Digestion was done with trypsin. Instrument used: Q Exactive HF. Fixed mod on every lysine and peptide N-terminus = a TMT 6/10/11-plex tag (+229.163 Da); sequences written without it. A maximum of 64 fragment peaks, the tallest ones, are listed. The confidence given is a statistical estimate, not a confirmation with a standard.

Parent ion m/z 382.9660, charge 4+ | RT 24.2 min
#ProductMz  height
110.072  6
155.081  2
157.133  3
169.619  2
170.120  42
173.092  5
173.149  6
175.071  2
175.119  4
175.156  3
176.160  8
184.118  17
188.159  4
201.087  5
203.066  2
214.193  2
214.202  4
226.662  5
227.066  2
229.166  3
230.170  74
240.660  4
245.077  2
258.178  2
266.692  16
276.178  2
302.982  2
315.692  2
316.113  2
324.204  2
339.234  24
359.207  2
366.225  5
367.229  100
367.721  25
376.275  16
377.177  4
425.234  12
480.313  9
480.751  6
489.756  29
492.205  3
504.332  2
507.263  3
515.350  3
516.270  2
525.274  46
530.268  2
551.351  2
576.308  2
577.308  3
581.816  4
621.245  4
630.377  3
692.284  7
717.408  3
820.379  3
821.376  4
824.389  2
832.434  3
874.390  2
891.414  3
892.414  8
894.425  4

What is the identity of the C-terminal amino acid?
Lysine [K].

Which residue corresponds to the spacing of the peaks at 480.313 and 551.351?
Observed difference: 71.038. Matching residue: alanine (A). Residue mass: 71.037.

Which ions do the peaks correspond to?
367.229 b1 | 230.170 cleaved tag | 525.274 y7^2 | 489.756 y6^2 | 367.721 y4^2 | 339.234 a1 | 184.118 b1^2 | 376.275 y1 | 266.692 y2^2 | 425.234 y5^2 | 480.313 b2 | 110.072 imm. H | 480.751 y6-18^2 | 201.087 internal AE | 173.092 internal AE-28 | 240.660 b2^2 | 581.816 y8^2 | 515.350 y2-17 | 717.408 y4-17 | 630.377 y3-17 | 832.434 y5-17 | 227.066 internal ED-18 | 551.351 b3 | 315.692 y3-17^2 | 276.178 b3^2 | 359.207 y4-17^2 | 175.071 internal DS-28 | 203.066 internal DS | 324.204 y3^2 | 516.270 y7-18^2 | 316.113 internal AED | 245.077 internal ED | 258.178 y2-17^2

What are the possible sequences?
- HIAEDSDRK | confident, 99%

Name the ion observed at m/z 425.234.
Peak m/z 425.234 -> y5^2: the last 5 residues (DSDRK), charge 2+.